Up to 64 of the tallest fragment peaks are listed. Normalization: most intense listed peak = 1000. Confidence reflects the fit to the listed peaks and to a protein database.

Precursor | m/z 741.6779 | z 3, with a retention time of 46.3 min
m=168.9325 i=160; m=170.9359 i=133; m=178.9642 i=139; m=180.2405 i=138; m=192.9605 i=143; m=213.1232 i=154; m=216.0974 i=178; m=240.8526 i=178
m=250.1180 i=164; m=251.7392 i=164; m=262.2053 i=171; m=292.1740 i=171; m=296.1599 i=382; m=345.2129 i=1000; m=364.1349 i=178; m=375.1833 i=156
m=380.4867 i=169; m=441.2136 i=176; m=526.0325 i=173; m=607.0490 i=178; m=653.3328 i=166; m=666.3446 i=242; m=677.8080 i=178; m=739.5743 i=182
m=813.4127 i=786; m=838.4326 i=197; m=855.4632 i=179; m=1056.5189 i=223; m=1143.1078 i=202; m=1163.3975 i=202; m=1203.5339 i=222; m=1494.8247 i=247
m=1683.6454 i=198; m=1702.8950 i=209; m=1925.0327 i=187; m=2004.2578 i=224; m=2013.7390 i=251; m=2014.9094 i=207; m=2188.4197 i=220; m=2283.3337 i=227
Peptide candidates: {"NTGNLLGVC[+57.0215]GM[+15.9949]NYFASYPTK": "60%"}
Measured neutral mass: 2222.012 Da
Assigned peaks:
mz,ion
216.0974,b2
345.2129,y3
653.3328,b7-NH3
666.3446,y6
813.4127,y7

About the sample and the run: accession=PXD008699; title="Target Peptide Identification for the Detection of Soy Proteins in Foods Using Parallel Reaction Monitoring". Organism(s): Glycine max. The digest was prepared with trypsin. Fragmentation by HCD; spectra measured on Q Exactive.